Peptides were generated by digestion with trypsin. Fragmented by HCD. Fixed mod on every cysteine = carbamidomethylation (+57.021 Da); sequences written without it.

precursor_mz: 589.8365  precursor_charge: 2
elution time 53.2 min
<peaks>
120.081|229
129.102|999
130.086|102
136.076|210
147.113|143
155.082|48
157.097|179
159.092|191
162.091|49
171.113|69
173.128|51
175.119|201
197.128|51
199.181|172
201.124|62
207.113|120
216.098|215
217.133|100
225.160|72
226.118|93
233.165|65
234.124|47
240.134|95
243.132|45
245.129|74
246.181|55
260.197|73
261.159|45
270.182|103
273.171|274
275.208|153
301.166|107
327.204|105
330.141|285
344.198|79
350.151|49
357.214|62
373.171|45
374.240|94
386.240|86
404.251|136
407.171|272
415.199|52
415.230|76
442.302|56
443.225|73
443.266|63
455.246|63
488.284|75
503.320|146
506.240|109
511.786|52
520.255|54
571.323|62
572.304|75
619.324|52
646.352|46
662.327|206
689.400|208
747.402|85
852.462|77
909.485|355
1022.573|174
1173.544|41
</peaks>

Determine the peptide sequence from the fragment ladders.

The precursor at m/z 589.8365 with charge 2+ has a neutral mass of 1177.658 Da.

The y series goes from the C-terminus, and its starting value is water plus a proton (19.018):
y1 147.113: +128.095 = K
y2 275.208: +128.095 = K
y3 404.251: +129.043 = E
y4 503.320: +99.069 = V
y5 689.400: +186.080 = W
y6 852.462: +163.062 = Y
y7 909.485: +57.023 = G
y8 1022.573: +113.088 = L/I
MH+ exceeds the last y ion by 156.09, corresponding to tentatively R, or G + V, order unknown

Take a proton (1.007) as the start and read the b series from the N-terminus:
b(n) 157.097: +156.090 = tentatively R, or G + V, order unknown
b(n) 270.182: +113.085 = L/I
b(n) 327.204: +57.022 = G

Together the steps give <156.090>LGYWVEKK, with each open stretch written as its mass. I and L are not distinguished.

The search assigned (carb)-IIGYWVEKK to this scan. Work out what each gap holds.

(carb)-I accounts for the 156.090 gap (calc. 156.090).
Peptide mass: 1177.650 Da (calculated).

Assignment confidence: 99%
Annotation:
147.113 y1
275.208 y2
404.251 y3
503.320 y4
689.400 y5
852.462 y6
909.485 y7
455.246 y7 2+
1022.573 y8
511.786 y8 2+
157.097 b1
270.182 b2
327.204 b3
130.086 y1-NH3
386.240 y3-H2O
129.102 a1
171.113 internal-IG
350.151 internal-YW
357.214 internal-VEK
407.171 internal-GYW
415.199 internal-WVE
506.240 internal-GYWV
520.255 internal-IGYW
136.076 immonium Y
159.092 immonium W